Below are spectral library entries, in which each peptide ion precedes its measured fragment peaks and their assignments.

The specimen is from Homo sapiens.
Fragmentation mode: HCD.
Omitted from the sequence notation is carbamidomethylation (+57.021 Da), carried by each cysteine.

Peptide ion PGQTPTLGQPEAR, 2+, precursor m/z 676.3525
[
127.087	0.011 a2,
129.102	0.014,
131.118	0.011,
155.081	0.060 b2,
169.061	0.010,
172.108	0.035,
175.119	0.048 y1,
181.097	0.017 int TP-H2O,
184.108	0.032,
185.092	0.015,
186.087	0.015 int GQ,
199.107	0.042 int TP,
212.103	0.044 int QT-H2O,
213.087	0.033,
225.123	0.013,
229.129	0.015 y2-NH3,
230.113	0.016 int QT,
234.144	0.012,
244.129	0.051,
246.156	0.151 y2,
255.144	0.052 a3,
269.125	0.032,
270.108	0.010,
283.140	0.309 b3,
323.136	0.012,
338.181	0.010,
339.167	0.041,
340.161	0.049,
349.151	0.012,
356.193	0.019 a4,
366.177	0.118 b4-H2O,
367.162	0.014 b4-NH3,
384.186	0.094 b4,
393.177	0.010,
455.225	0.039 y4-NH3,
472.251	0.189 y4,
484.761	0.032 y9(2+),
497.272	0.020 int PTLGQ,
581.309	0.015,
583.289	0.018,
590.313	0.010 y11-H2O(2+),
600.309	0.012 y5,
654.825	0.010,
657.330	0.244 y6,
667.345	0.019 prec-H2O(2+),
667.842	0.045 prec-NH3(2+),
769.405	0.010,
770.289	0.011,
770.411	0.084 y7,
787.425	0.035,
862.432	0.010 b9-H2O,
871.461	0.059 y8,
881.453	0.017,
903.471	0.011,
950.502	0.048 y9-H2O,
951.493	0.041 y9-NH3,
968.514	1.000 y9,
1025.540	0.034,
1069.565	0.149 y10,
1254.647	0.038 y12,
1328.525	0.012
]
How sure: 0.99

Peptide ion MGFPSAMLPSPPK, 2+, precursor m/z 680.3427
[
111.180	0.020,
111.188	0.024,
115.299	0.016,
120.081	1.000 Imm-F,
122.806	0.017,
123.558	0.015,
125.916	0.018,
129.102	0.039 y1-H2O,
130.087	0.028 y1-NH3,
136.076	0.050,
147.113	0.103 y1,
157.097	0.053 int PS-CO,
161.074	0.044 a2,
167.081	0.067 int PS-H2O,
175.118	0.036,
181.424	0.024,
185.092	0.107 int PS,
189.069	0.334 b2,
197.128	0.030,
203.731	0.023,
225.124	0.022,
226.155	0.024 y2-H2O,
238.118	0.168 int PSA-H2O,
244.165	0.175 y2,
256.129	0.112 int PSA,
266.302	0.024,
286.120	0.023,
291.112	0.031,
323.207	0.163 y3-H2O,
336.137	0.211 b3,
341.217	0.904 y3,
385.187	0.036,
387.170	0.103 int PSAM,
428.250	0.048 y4,
440.208	0.027,
482.246	0.045,
500.254	0.151 int PSAML,
507.290	0.114 y5-H2O,
512.778	0.320 y10(2+),
525.303	0.517 y5,
551.259	0.035,
638.384	0.236 y6,
727.920	0.031,
769.425	0.178 y7,
840.462	0.246 y8,
897.478	0.035,
909.471	0.040,
910.500	0.035,
927.492	0.563 y9,
1024.547	0.510 y10,
1026.544	0.043
]
How sure: 0.99

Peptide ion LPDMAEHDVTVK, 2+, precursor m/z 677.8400
[
115.087	0.029,
120.080	0.035,
129.102	0.167 y1-H2O,
130.087	0.083 y1-NH3,
131.081	0.032,
143.081	0.029,
147.113	0.252 y1,
152.336	0.028,
157.134	0.075,
158.092	0.031,
159.077	0.054,
173.125	0.033,
175.119	0.039,
183.149	0.046 a2,
185.128	0.168,
213.087	0.204 int PD,
214.118	0.035,
226.081	0.049,
228.135	0.046,
232.140	0.043,
233.225	0.033,
246.182	0.050 y2,
283.105	0.044,
289.453	0.044,
326.171	0.080 b3,
344.127	0.069 int PDM,
347.227	0.057 y3,
396.562	0.044,
446.238	0.070,
446.296	0.080 y4,
467.232	0.057,
489.702	0.098,
498.707	0.048,
515.256	0.051 y9(2+),
612.293	0.053 y11-H2O(2+),
621.296	1.000 y11(2+),
672.618	0.055,
690.307	0.250,
698.383	0.188 y6,
718.217	0.053,
782.371	0.065,
803.391	0.055,
827.423	0.079 y7,
871.490	0.654,
898.467	0.192 y8,
978.393	0.070,
985.525	0.271,
1029.510	0.195 y9,
1109.489	0.072 b10,
1144.526	0.248 y10,
1241.583	0.058 y11
]
How sure: 0.99

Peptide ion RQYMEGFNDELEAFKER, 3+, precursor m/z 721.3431
[
120.082	0.420 Imm-F,
129.103	0.146,
136.077	0.189 Imm-Y,
175.121	0.219 y1,
185.166	0.104,
197.130	0.050,
213.161	0.144,
215.141	0.089 int EL-CO,
230.079	0.132 int ND,
234.110	0.076,
243.135	0.071 int EL,
245.078	0.109 int DE,
285.168	0.070 b2,
304.164	0.160 y2,
313.027	0.074,
325.688	0.119 y5(2+),
359.125	0.082 int NDE,
381.204	0.122 y6-H2O(2+),
390.210	0.119 y6(2+),
430.234	0.059,
432.261	0.217 y3,
434.169	0.055 int GFND,
446.751	0.188 y7(2+),
448.234	0.129 b3,
502.268	0.136 y8-H2O(2+),
511.274	0.109 y8(2+),
534.251	0.167,
551.273	0.056,
562.239	0.061,
563.218	0.064,
568.785	0.076 y9(2+),
571.245	0.246 b9(2+),
579.266	0.213,
579.331	0.289 y4,
615.780	0.085,
625.806	0.121 y10(2+),
627.256	0.068 b10-NH3(2+),
633.334	0.073,
635.767	0.113 b10(2+),
650.367	0.784 y5,
708.321	0.468 b5,
715.340	0.113 prec-H2O(3+),
715.670	0.229 prec-NH3(3+),
761.392	0.166,
762.385	0.052 y6-NH3,
765.341	0.583 b6,
767.340	0.066,
779.411	1.000 y6,
884.413	0.107 a7,
892.498	0.556 y7,
902.464	0.047,
912.412	0.537 b7,
1004.525	0.050,
1021.540	0.221 y8,
1026.461	0.166 b8,
1027.443	0.098,
1067.489	0.232,
1124.460	0.059 b9-NH3,
1136.566	0.204 y9,
1141.482	0.324 b9,
1250.615	0.099 y10,
1253.503	0.054 b10-NH3,
1270.527	0.401 b10,
1383.618	0.063 b11
]
How sure: 0.99